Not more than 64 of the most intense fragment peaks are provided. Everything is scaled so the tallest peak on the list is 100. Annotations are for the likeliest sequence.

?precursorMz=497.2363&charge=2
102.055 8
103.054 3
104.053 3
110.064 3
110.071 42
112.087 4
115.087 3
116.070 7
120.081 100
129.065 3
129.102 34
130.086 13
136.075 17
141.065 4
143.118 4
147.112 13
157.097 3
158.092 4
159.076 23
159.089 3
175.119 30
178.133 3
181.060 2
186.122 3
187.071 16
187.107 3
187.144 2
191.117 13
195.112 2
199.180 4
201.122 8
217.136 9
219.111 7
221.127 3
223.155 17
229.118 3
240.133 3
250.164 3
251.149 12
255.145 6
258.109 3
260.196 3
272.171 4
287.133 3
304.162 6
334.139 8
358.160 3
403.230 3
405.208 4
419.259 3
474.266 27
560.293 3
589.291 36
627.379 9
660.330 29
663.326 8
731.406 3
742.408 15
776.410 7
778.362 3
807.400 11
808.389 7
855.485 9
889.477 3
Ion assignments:
175.119,y1
304.162,y2
403.230,y3
474.266,y4
589.291,y5
660.330,y6
807.400,y7
187.071,b2
334.139,b3
158.092,y1-NH3
287.133,y2-NH3
159.076,a2
191.117,AF-CO internal
201.122,VQ(deam)-CO internal
219.111,AF internal
229.118,VQ(deam) internal
258.109,ADA internal
112.087,imm R-NH3
120.081,imm F
Shortlist: {"DAFADAVQ(deam)R": 0.99}
Modifications: deamidation on Q8; Chemical formula: C42H64N12O16; Bonds covered: 7 of 8; Protein match: Far upstream element-binding protein 2 (KHSRP, Q92945); Taxon: Homo sapiens; Residues whose order the peaks leave open: D1-A2

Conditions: Biological source: Homo sapiens. Peptides were generated by digestion with trypsin. Instrument: Q Exactive, HCD.